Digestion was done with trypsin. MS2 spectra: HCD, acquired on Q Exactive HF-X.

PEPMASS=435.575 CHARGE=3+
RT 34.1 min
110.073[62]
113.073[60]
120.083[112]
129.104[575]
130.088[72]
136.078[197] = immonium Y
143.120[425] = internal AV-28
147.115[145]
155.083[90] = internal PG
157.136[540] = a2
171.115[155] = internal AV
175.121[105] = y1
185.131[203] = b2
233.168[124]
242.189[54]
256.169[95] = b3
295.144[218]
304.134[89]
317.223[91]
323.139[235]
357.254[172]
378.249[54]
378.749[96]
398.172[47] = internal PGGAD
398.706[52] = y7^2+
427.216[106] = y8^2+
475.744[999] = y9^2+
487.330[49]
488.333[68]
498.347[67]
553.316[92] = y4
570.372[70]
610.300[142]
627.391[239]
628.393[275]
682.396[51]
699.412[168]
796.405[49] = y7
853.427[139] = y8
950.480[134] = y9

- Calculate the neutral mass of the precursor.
  Result 1303.703 Da; calc: (m/z − 1.00728) × 3.

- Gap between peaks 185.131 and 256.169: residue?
  A residue mass of 71.037, that of alanine (A), matches the observed gap of 71.038.

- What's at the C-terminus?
  R (arginine).

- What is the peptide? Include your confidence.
  AIAVPGGADKYSR, high

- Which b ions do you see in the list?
  b2 and b3.